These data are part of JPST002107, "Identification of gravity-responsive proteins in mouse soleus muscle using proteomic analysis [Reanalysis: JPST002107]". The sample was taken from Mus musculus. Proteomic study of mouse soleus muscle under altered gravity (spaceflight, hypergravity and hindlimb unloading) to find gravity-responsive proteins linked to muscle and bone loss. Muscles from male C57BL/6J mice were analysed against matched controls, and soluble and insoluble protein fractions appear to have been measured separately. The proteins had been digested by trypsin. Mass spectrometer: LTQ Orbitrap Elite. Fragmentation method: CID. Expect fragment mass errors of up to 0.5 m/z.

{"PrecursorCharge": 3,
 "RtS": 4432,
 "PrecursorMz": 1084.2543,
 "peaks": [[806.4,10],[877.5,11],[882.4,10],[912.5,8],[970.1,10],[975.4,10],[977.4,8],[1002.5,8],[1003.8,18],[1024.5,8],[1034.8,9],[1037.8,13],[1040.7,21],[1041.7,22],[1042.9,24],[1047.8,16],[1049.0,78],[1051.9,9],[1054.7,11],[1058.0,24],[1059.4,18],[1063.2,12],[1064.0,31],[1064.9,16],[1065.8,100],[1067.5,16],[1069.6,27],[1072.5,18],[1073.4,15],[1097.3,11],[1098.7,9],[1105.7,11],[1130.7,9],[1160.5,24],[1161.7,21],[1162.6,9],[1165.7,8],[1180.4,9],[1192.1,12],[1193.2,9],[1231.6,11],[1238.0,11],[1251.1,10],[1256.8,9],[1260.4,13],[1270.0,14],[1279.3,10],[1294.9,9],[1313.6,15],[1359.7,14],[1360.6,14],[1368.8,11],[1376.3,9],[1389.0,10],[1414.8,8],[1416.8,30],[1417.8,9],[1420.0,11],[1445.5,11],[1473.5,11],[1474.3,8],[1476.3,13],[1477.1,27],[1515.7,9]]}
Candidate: unknown
Observed mass: 3249.741 Da